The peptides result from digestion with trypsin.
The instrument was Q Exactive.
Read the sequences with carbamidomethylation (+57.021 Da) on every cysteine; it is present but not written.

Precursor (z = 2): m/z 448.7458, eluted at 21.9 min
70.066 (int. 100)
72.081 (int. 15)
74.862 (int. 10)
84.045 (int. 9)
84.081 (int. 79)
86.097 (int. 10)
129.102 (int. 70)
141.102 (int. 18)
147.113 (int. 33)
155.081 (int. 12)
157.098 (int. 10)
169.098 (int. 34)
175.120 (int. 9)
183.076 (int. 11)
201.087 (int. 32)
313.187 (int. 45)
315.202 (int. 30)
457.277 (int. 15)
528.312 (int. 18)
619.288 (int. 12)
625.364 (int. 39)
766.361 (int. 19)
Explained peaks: [(70.066, "imm(P)"), (84.045, "imm(E-H2O)"), (84.081, "imm(K-NH3)"), (129.102, "y1-H2O"), (141.102, "int(AP-CO)"), (147.113, "y1"), (169.098, "int(AP)"), (183.076, "b2-H2O"), (201.087, "b2"), (313.187, "y7^2"), (315.202, "y3"), (457.277, "y5"), (528.312, "y6"), (625.364, "y7")]
Ranking:
  EAAPAAAPAK | 99%
Modifications: none | Calculated mass: 895.4763 Da | Mass error: +0.8 ppm | Share of listed intensity explained: 85% | Observed mass: 895.477 Da | Stretches of unproven order: E1-A2, P8-A9